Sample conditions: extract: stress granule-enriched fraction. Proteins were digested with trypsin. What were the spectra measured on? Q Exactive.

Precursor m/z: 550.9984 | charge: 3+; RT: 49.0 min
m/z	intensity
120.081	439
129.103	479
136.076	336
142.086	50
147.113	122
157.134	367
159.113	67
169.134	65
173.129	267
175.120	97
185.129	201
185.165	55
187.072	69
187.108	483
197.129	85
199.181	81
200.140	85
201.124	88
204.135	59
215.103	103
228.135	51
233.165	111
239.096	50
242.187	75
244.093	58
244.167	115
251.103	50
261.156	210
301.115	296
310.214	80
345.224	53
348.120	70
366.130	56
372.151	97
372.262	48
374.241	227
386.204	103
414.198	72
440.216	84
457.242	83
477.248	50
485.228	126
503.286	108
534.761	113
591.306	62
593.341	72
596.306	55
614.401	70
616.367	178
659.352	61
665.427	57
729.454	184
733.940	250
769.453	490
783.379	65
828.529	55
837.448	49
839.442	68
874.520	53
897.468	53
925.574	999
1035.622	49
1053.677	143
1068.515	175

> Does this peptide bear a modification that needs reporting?
The answer is no.

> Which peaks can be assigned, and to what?
925.574 = y9, 769.453 = y15^2, 187.108 = y2-NH3, 129.103 = y1-H2O, 157.134 = a2, 301.115 = int GEN, 733.940 = y14^2, 374.241 = y4, 261.156 = y3, 185.129 = b2, 729.454 = y7, 616.367 = y6, 1053.677 = y10, 147.113 = y1, 503.286 = y5, 372.151 = int AGEN, 197.129 = int PV, 200.140 = int NL-CO, 310.214 = int PVI, 242.187 = int LK, 414.198 = int GENL, 187.072 = int GE, 169.134 = int PV-CO, 204.135 = y2, 244.093 = int EN, 665.427 = int PVILEL, 828.529 = y8, 228.135 = int NL, 1035.622 = b10

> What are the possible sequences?
IAGENLKPVILELGGK
Estimated probability: 99%

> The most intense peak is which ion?
m/z 925.574 is y9: the last 9 residues (PVILELGGK), charge 1+.

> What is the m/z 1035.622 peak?
m/z 1035.622 = b10; the first 10 residues (IAGENLKPVI), charge 1+.

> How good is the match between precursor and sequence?
The m/z calculates to 550.9978, so the error is +1.1 ppm.

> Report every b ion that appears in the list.
b2 and b10.